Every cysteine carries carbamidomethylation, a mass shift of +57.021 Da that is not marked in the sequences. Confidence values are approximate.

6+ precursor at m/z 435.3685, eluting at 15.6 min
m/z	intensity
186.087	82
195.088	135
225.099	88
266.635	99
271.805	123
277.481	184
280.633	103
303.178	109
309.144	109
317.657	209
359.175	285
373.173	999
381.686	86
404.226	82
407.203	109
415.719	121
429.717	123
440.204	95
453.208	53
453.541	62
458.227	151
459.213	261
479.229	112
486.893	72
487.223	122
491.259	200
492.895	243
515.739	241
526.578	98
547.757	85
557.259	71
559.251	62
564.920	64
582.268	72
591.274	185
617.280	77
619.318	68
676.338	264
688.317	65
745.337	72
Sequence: [Delta:H(2)C(2)]-HGTTHGQIGDTTGHSHSGHGQSTQR
Reliability: strong
Modifications: an acetaldehyde adduct on the N-terminus; Calculated mass: 2606.1719 Da; Bonds covered: 18 of 24; Taxon: Homo sapiens; Precursor neutral mass: 2606.167 Da; Order not fixed by the main ion series: H1-H5, S17-G18, Q24-R25
Assigned peaks: int GQ 186.087 | int HG 195.088 | int HS 225.099 | y7^3+ 271.805 | b5^2+ 280.633 | y2 303.178 | b6^2+ 309.144 | b7^2+ 373.173 | y3 404.226 | y7^2+ 407.203 | b8^2+ 429.717 | y12^3+ 440.204 | b9^2+ 458.227 | y13^3+ 459.213 | y9^2+ 479.229 | y4 491.259 | y14^3+ 492.895 | b10^2+ 515.739 | y15^3+ 526.578 | y10^2+ 547.757 | b11-H2O^2+ 557.259 | y16^3+ 564.920 | y11-H2O^2+ 582.268 | y11^2+ 591.274 | b6 617.280 | y5 619.318 | y6 676.338 | y13^2+ 688.317 | b7 745.337

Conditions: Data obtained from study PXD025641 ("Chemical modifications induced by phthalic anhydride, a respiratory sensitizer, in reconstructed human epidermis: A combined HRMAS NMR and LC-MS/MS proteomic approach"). Sampled organism(s): Homo sapiens. Proteins precipitated with ammonium acetate in methanol, reduced with DTT, alkylated with iodoacetamide, trypsin digested; C18 nanoLC (160 min gradient), Orbitrap with HCD fragmentation, data-dependent MS/MS. Recorded for this sample: material: reconstructed human epidermis. The protease used was trypsin. The mass spectrometer used for acquisition was Q Exactive HF.